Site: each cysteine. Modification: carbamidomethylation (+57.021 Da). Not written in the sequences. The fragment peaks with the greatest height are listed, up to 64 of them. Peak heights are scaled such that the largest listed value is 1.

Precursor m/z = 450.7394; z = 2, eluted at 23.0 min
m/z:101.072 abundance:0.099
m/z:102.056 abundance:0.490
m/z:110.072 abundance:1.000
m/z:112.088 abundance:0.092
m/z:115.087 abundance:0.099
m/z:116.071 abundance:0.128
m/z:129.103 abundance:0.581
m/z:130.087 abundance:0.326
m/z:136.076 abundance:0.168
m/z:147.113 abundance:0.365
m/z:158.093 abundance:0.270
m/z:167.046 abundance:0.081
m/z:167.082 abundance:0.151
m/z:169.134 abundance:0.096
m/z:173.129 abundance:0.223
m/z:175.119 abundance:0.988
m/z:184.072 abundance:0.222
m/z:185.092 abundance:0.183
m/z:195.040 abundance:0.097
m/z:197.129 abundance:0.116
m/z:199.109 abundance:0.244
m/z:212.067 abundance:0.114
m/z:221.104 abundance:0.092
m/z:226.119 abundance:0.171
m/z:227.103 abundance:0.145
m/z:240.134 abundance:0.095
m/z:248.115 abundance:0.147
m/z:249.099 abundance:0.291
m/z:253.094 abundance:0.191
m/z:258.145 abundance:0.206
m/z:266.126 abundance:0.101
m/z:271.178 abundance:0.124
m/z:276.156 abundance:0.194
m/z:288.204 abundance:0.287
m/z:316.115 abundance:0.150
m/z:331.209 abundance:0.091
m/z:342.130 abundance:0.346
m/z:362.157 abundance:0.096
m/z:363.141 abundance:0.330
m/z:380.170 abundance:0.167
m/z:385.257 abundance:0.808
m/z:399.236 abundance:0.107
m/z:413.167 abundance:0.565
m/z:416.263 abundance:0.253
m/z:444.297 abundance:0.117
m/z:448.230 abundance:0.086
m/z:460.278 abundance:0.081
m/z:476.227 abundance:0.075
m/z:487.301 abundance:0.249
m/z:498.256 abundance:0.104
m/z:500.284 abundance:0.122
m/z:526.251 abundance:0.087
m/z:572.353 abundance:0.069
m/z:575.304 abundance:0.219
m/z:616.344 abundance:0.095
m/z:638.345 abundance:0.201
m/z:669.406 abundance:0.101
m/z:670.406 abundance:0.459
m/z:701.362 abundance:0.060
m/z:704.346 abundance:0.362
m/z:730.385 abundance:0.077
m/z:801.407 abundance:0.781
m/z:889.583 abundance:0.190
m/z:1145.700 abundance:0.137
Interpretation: VPEDAIEK (99%)
Mods: none | Formula: C39H65N9O15 | Calculated mass: 899.4600 Da | Error: +4.7 ppm | Backbone bonds with an ion: 6 of 7 | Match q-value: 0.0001 | From protein: S-adenosylmethionine synthase (metK, A0AA87NRU6) | Residues the ladder does not order: A5-I6
Identified fragments:
m/z:101.072 abundance:0.099 id:unknown
m/z:102.056 abundance:0.490 id:imm(E)
m/z:110.072 abundance:1.000 id:unknown
m/z:112.088 abundance:0.092 id:unknown
m/z:115.087 abundance:0.099 id:unknown
m/z:116.071 abundance:0.128 id:unknown
m/z:129.103 abundance:0.581 id:y1-H2O
m/z:130.087 abundance:0.326 id:y1-NH3
m/z:136.076 abundance:0.168 id:unknown
m/z:147.113 abundance:0.365 id:y1
m/z:158.093 abundance:0.270 id:unknown
m/z:167.046 abundance:0.081 id:unknown
m/z:167.082 abundance:0.151 id:unknown
m/z:169.134 abundance:0.096 id:a2
m/z:173.129 abundance:0.223 id:unknown
m/z:175.119 abundance:0.988 id:unknown
m/z:184.072 abundance:0.222 id:unknown
m/z:185.092 abundance:0.183 id:unknown
m/z:195.040 abundance:0.097 id:unknown
m/z:197.129 abundance:0.116 id:b2
m/z:199.109 abundance:0.244 id:unknown
m/z:212.067 abundance:0.114 id:unknown
m/z:221.104 abundance:0.092 id:unknown
m/z:226.119 abundance:0.171 id:unknown
m/z:227.103 abundance:0.145 id:unknown
m/z:240.134 abundance:0.095 id:unknown
m/z:248.115 abundance:0.147 id:unknown
m/z:249.099 abundance:0.291 id:unknown
m/z:253.094 abundance:0.191 id:unknown
m/z:258.145 abundance:0.206 id:y2-H2O
m/z:266.126 abundance:0.101 id:unknown
m/z:271.178 abundance:0.124 id:unknown
m/z:276.156 abundance:0.194 id:y2
m/z:288.204 abundance:0.287 id:unknown
m/z:316.115 abundance:0.150 id:unknown
m/z:331.209 abundance:0.091 id:unknown
m/z:342.130 abundance:0.346 id:unknown
m/z:362.157 abundance:0.096 id:unknown
m/z:363.141 abundance:0.330 id:unknown
m/z:380.170 abundance:0.167 id:unknown
m/z:385.257 abundance:0.808 id:unknown
m/z:399.236 abundance:0.107 id:unknown
m/z:413.167 abundance:0.565 id:unknown
m/z:416.263 abundance:0.253 id:unknown
m/z:444.297 abundance:0.117 id:unknown
m/z:448.230 abundance:0.086 id:unknown
m/z:460.278 abundance:0.081 id:y4
m/z:476.227 abundance:0.075 id:unknown
m/z:487.301 abundance:0.249 id:unknown
m/z:498.256 abundance:0.104 id:unknown
m/z:500.284 abundance:0.122 id:unknown
m/z:526.251 abundance:0.087 id:unknown
m/z:572.353 abundance:0.069 id:unknown
m/z:575.304 abundance:0.219 id:y5
m/z:616.344 abundance:0.095 id:unknown
m/z:638.345 abundance:0.201 id:unknown
m/z:669.406 abundance:0.101 id:unknown
m/z:670.406 abundance:0.459 id:unknown
m/z:701.362 abundance:0.060 id:unknown
m/z:704.346 abundance:0.362 id:y6
m/z:730.385 abundance:0.077 id:unknown
m/z:801.407 abundance:0.781 id:y7
m/z:889.583 abundance:0.190 id:unknown
m/z:1145.700 abundance:0.137 id:unknown
Probable second peptide in the scan: QHNIENEAQLR [z=3] - y1 (175.119), b2 (266.126), y2 (288.204), b3 (380.170), y3 (416.263), y4 (487.301), y5 (616.344), y6 (730.385)

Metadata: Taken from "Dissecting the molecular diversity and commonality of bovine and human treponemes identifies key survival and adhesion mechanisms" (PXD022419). Sample conditions: material: cell pellet. Digestion protease: trypsin. Tandem mass spectra were obtained on Q Exactive.